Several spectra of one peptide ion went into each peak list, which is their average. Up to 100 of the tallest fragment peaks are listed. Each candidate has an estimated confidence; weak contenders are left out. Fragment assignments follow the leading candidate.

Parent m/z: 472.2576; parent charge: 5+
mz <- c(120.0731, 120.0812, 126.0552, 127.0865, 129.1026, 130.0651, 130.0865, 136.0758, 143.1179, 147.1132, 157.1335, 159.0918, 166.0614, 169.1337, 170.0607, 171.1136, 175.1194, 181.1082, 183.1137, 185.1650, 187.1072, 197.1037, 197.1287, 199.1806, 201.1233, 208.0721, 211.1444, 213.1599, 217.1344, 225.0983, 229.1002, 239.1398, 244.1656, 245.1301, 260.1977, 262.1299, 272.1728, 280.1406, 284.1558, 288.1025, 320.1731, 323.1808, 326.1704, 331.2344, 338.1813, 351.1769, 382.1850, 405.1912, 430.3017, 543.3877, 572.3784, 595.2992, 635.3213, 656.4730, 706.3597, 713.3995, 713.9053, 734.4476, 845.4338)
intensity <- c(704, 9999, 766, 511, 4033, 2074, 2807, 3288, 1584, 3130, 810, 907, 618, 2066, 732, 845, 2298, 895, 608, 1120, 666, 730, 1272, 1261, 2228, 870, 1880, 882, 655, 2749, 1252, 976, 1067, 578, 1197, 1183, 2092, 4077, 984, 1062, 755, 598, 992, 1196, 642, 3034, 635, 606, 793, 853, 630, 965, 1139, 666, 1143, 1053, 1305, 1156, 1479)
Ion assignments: imm. F = 120.08, b3 = 280.14, y1-H2O = 129.10, y1 = 147.11, b4 = 351.18, y1-NH3 = 130.09, y12 2+ M+1 = 713.91, y2 = 260.20, y3 = 331.23, b3-H2O = 262.13, y12 2+ = 713.40, internal PVE = 326.17, b6 = 595.30, y5 = 543.39, y4 = 430.30, internal ISH-H2O = 320.17, y6 = 656.47, internal ISH = 338.18, a4 = 323.18
Match: AAHAPFISHPVEFC(cam)HLLVALK
P(correct): 0.99
PTMs: carbamidomethylation on C14
Calculated monoisotopic mass: 2356.2514 Da
Share of listed intensity explained: 45%
Bond coverage: 10 of 20
Order taken from the database: A1-H3, P5-F6, I7-H9, P10-H15

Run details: organism=Escherichia coli. Fragmentation by HCD.